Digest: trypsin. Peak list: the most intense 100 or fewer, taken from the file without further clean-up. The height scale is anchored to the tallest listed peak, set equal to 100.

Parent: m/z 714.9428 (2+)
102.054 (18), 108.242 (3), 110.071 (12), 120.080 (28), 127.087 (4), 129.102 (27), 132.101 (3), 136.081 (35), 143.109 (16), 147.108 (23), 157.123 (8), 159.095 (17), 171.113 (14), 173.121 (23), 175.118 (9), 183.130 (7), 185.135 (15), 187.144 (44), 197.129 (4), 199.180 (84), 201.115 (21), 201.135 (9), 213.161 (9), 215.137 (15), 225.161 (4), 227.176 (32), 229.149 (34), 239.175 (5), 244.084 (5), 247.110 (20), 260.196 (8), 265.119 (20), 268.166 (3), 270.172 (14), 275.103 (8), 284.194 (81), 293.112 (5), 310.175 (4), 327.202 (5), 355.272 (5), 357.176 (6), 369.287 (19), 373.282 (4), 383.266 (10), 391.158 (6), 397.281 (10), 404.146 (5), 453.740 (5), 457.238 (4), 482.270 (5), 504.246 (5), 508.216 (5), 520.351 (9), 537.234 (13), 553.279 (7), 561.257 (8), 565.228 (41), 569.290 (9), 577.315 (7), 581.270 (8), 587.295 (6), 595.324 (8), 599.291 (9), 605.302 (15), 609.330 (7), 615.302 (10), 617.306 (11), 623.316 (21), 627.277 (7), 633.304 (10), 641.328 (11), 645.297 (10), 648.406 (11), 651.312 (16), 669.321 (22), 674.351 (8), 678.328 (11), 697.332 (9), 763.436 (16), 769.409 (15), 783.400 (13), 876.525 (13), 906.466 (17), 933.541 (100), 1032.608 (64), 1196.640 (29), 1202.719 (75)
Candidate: IIGLVGIDQFLLK (0.99)
Modified residues: none; Specificity: one end was not made by the enzyme
Fragment ions: y2 260.20, y3 373.28, y4 520.35, y5 648.41, y6 763.44, y7 876.53, y8 933.54, y9 1032.61, y11 1202.72, b2 227.18, b3 284.19, b4 397.28, y1-H2O 129.10, y3-H2O 355.27, a2 199.18, a4 369.29, int(GLVG) 327.20, int(IDQ) 357.18, int(IGLV) 383.27, int(IDQF) 504.25, imm F 120.08